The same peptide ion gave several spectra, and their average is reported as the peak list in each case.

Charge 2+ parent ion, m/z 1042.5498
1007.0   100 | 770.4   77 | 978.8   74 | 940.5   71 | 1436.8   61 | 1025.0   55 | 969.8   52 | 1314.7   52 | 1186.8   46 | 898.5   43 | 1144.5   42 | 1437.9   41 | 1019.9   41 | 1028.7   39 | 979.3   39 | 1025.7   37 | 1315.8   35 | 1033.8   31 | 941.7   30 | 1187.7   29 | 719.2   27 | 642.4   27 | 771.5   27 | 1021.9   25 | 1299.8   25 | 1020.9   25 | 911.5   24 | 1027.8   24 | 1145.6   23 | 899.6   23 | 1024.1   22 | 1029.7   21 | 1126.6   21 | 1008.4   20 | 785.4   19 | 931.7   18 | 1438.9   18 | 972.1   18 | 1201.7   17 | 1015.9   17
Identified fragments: 770.4 y7, 940.5 y9, 1186.8 y11, 1299.8 y12, 1436.8 y13, 719.2 y13++, 785.4 b7, 898.5 b8, 1144.5 b10, 1201.7 b11, 1314.7 b12, 1126.6 b10-H2O, 1033.8 parent-H2O++, 771.5 y7 isotope, 899.6 b8 isotope, 1145.6 b10 isotope, 1187.7 y11 isotope, 1315.8 b12 isotope, 1437.9 y13 isotope
Putative peptide: SANFLDHLFVGIPRPSGEK 0.90
PTMs: none
Theoretical neutral mass: 2083.0851 Da
Cleavages seen: 6 of 18
Organism: Rattus norvegicus

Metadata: Organism of origin: Rattus norvegicus. Note that fragmentation was by CID. Low-resolution MS/MS; allow 0.5 m/z on fragment masses.